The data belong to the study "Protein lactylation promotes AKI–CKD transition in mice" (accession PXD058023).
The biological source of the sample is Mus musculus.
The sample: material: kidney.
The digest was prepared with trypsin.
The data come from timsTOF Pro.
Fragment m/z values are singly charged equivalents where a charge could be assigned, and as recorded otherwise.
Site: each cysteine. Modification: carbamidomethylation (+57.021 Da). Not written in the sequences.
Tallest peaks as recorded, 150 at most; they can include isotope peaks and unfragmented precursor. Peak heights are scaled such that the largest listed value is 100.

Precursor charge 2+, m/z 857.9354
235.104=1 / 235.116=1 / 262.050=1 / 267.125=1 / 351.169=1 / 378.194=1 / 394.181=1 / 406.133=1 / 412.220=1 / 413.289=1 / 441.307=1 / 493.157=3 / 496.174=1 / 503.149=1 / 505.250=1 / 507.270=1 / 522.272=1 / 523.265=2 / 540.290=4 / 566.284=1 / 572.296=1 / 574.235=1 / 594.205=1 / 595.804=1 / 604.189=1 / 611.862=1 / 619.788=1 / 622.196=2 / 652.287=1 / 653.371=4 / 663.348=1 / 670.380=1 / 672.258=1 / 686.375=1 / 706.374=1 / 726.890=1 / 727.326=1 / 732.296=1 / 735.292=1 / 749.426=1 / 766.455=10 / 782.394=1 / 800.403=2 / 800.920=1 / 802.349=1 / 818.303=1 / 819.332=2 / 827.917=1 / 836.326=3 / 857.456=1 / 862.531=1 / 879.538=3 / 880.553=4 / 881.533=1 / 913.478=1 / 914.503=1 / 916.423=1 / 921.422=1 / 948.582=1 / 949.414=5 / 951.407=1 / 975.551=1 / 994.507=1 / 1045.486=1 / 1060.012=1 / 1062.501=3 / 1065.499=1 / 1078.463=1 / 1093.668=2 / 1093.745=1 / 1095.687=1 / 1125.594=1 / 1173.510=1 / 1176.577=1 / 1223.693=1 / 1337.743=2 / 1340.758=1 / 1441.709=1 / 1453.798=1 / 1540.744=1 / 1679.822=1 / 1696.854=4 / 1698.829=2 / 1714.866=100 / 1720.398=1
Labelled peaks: y(4) 540.290, y(5) +I 653.371, y(6) +L 766.455, y(7) +I 879.538, y(8) +K(+86.04) 1093.668, y(9)^2 +E 611.862, y(10) +D 1337.743, y(11)^2 +D 726.890, b(4) 493.157, b(5) +E 622.196, b(6) +K(+86.04) 836.326, b(7) +I 949.414, b(8) +L 1062.501, y(4)-17 523.265, y(6)-17 749.426, b(5)-18 604.189, b(8)-17 1045.486, a(2) 235.104, a(5) 594.205, a(7) 921.422, parent 1714.866, QHQ internal 394.181, K(+86.04)IL internal 441.307, IQHQ internal 507.270, DEK(+86.04)I internal 572.296, DDEK(+86.04) internal 574.235
What it could be:
* DFDDEK(+86.04)ILIQHQK (90%)
Formula: C76H119N19O26
Mass error: -0.7 ppm
Bonds covered: 8 of 12
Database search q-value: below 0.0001
Observed mass: 1713.856 Da
Stretches of unproven order: D1-F2, Q10-K13